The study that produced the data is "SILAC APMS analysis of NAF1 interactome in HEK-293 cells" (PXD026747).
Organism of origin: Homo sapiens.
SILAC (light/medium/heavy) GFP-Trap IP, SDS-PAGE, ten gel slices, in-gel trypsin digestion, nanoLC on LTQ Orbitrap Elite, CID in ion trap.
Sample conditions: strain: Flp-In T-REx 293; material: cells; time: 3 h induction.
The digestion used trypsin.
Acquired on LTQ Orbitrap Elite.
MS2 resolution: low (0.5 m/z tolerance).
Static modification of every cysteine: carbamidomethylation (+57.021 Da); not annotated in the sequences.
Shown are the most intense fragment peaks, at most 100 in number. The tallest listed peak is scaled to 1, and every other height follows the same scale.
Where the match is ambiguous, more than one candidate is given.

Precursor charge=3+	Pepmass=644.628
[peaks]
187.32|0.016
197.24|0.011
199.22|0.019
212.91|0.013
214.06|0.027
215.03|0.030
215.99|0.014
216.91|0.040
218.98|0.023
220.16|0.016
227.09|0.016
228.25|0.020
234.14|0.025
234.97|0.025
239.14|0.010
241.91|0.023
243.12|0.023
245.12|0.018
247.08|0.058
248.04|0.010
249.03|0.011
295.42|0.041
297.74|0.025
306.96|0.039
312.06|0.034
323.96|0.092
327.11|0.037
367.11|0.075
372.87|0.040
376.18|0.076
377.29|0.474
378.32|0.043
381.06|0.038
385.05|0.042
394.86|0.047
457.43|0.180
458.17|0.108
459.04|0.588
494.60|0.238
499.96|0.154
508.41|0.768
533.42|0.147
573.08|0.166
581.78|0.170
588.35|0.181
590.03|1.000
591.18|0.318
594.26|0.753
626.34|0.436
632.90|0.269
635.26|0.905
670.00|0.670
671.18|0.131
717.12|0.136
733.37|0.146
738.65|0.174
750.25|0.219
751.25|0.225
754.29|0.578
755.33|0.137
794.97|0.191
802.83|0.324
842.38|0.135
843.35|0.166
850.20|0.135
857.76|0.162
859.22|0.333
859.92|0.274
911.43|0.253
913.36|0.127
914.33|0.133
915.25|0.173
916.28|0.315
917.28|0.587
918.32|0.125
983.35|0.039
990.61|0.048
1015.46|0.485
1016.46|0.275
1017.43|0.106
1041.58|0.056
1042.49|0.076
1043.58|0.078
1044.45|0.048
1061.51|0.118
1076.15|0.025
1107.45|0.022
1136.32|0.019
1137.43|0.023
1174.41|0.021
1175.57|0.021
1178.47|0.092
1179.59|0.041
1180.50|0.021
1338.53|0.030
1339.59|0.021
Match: FVFHQEQVYCPDCAK(+4) - 99%
Chemical formula: C86H118[2H]4N22O25S2 | Theoretical neutral mass: 1930.8644 Da | Explained intensity: 44% | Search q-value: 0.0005 | Precursor neutral mass: 1930.862 Da
Fragment ions: 594.26 is y5; 297.74 is y5++; 754.29 is y6 +C; 917.28 is y7 +Y; 573.08 is y9++ +QV; 843.35 is y13++; 247.08 is b2 +FV; 394.86 is b6++; 916.28 is b7 +Q; 1015.46 is b8 +V; 508.41 is b8++; 1178.47 is b9 +Y; 590.03 is b9++; 1338.53 is b10 +C; 670.00 is b10++; 376.18 is b3-H2O; 459.04 is y7++ or b7++; 755.33 is y6 isotope; 918.32 is y7 isotope; 1179.59 is b9 isotope; 1339.59 is b10 isotope